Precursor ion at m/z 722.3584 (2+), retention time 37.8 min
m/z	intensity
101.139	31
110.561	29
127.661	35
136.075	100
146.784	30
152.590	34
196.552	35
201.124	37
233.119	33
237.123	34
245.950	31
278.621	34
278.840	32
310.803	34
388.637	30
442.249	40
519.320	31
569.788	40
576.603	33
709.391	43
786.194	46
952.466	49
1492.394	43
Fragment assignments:
mz,ion
709.391,y6
952.466,y8 +DQ
201.124,b2 +VT
136.075,imm. Y
Leading candidate: VTYQDQGTYIQK
Confidence in the match: strong, 90%
Other candidates: none
Modified residues: none; Chemical formula: C64H98N16O22; Precursor error: -1.3 ppm; Bond coverage: 3 of 11; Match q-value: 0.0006; Source protein: Uncharacterized LOC115582575 (wu:fc21g02, A0A671VN21); Protein positions: 97-108; Neutral mass: 1442.702 Da; Order not fixed by the main ion series: V1-T2, Y3-Q4, D5-Q6, G7-K12

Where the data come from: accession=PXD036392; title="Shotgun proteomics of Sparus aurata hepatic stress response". This sample is of Sparus aurata origin. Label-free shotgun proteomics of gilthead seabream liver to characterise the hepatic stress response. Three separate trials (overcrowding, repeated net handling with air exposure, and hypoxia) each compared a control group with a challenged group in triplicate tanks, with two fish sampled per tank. Protease: trypsin. Instrument used: Q Exactive.